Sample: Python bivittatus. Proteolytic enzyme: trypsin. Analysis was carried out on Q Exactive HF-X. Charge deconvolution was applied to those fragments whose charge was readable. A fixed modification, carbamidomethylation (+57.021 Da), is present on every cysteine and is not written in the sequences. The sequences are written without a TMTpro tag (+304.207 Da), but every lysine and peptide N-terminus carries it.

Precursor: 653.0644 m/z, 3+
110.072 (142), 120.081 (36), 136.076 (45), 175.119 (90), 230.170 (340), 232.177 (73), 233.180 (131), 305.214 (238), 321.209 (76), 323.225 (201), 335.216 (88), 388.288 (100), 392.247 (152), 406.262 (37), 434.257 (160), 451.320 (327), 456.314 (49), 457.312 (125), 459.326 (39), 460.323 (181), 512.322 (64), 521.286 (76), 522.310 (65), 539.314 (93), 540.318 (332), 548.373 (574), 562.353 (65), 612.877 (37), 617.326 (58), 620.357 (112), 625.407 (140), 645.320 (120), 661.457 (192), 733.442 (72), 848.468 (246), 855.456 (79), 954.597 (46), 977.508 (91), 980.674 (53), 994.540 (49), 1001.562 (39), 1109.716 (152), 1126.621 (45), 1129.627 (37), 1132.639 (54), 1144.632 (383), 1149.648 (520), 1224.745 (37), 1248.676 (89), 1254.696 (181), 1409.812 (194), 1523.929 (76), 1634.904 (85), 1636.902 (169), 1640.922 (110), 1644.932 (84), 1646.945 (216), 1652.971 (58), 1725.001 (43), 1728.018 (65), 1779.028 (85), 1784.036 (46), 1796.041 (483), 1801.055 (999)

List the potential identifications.
ESVLDEKPK - 99%

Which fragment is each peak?
451.32 (y1), 548.37 (y2), 980.67 (y3), 1109.72 (y4), 1224.75 (y5), 612.88 (y5++), 1523.93 (y8), 434.26 (b1), 521.29 (b2), 620.36 (b3), 733.44 (b4), 848.47 (b5), 977.51 (b6), 1409.81 (b7), 406.26 (a1), 305.21 (cleaved tag)